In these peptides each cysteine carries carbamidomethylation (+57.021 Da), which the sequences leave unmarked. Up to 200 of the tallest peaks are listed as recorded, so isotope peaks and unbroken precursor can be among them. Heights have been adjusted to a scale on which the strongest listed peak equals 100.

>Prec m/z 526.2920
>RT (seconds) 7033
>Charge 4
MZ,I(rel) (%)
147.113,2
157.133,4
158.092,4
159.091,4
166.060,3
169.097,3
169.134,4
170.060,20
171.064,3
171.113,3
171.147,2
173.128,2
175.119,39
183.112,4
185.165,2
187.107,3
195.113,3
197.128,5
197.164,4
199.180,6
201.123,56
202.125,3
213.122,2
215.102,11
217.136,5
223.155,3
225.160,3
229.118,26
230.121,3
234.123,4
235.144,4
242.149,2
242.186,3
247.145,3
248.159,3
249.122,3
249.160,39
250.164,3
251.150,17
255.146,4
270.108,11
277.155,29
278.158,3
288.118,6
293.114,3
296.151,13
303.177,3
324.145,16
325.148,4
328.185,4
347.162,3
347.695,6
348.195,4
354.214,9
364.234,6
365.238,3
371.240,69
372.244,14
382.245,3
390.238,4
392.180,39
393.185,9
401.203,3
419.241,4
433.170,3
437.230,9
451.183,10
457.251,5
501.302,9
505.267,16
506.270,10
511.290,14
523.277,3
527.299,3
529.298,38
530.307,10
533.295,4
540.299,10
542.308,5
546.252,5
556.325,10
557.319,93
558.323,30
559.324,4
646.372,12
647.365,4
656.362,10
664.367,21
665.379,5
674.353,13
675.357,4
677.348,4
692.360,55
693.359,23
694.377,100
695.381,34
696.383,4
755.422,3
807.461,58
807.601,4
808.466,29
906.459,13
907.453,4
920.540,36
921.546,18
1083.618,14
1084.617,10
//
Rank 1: KLGTEYVDLYLIHWPVR (high)
Modified residues: none | Molecular formula: C101H152N24O25 | Theoretical neutral mass: 2101.1360 Da | Mass error: +1.4 ppm | Matched intensity: 87% | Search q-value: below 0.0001 | Protein match: NADP-dependent oxidoreductase domain-containing protein (CHR2, I1MQN7) | Taxon: Glycine max
Assignments: y1 at 175.12 | y3 at 371.24 | y4 at 557.32 | y5 at 694.38 | y5(2+) at 347.70 | y6 at 807.46 | y7 at 920.54 | y8 at 1083.62 | y8(2+) at 542.31 | y10(2+) at 656.36 | b2 at 242.19 | b5 at 529.30 | b6 at 692.36 | b8 at 906.46 | y1-NH3 at 158.09 | y3-NH3 at 354.21 | y5-NH3 at 677.35 | b2-NH3 at 225.16 | b4-H2O at 382.25 | b5-H2O at 511.29 | b6-H2O at 674.35 | a5 at 501.30 | a6 at 664.37 | PV-CO internal at 169.13 | LG internal at 171.11 | VD-CO internal at 187.11 | PV internal at 197.13 | DL-CO internal at 201.12 | VD internal at 215.10 | IH-CO internal at 223.16 | DL internal at 229.12 | LY-CO internal at 249.16 | IH internal at 251.15 | GTE-H2O internal at 270.11 | LY internal at 277.16 | GTE internal at 288.12 | EY internal at 293.11 | HW-CO internal at 296.15 | HW internal at 324.15 | VDL internal at 328.19 | LIH internal at 364.23 | LYL internal at 390.24 | EYV internal at 392.18 | LGTE internal at 401.20 | IHW internal at 437.23 | GTEY internal at 451.18 | DLYL internal at 505.27 | YLIH internal at 527.30 | imm. W at 159.09 | DL-CO internal iso1 at 202.13 | DL internal iso1 at 230.12 | LY-CO internal iso1 at 250.16 | LY internal iso1 at 278.16 | HW internal iso1 at 325.15 | y5(2+) iso1 at 348.20 | LIH internal iso1 at 365.24 | y3 iso1 at 372.24 | EYV internal iso1 at 393.19 | DLYL internal iso1 at 506.27 | y4 iso1 at 558.32 | y4 iso2 at 559.32 | b6-H2O iso1 at 675.36 | b6 iso1 at 693.36 | y5 iso1 at 695.38 | y5 iso2 at 696.38 | y6 iso1 at 808.47 | y7 iso1 at 921.55 | y8 iso1 at 1084.62

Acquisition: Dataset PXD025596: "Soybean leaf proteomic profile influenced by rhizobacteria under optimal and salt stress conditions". Sample from Glycine max. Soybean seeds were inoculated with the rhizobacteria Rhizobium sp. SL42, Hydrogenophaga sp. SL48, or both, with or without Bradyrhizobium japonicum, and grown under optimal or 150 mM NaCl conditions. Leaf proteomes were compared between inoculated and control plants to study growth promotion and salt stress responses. The peptides come from proteins digested with trypsin. The instrument was Q Exactive HF.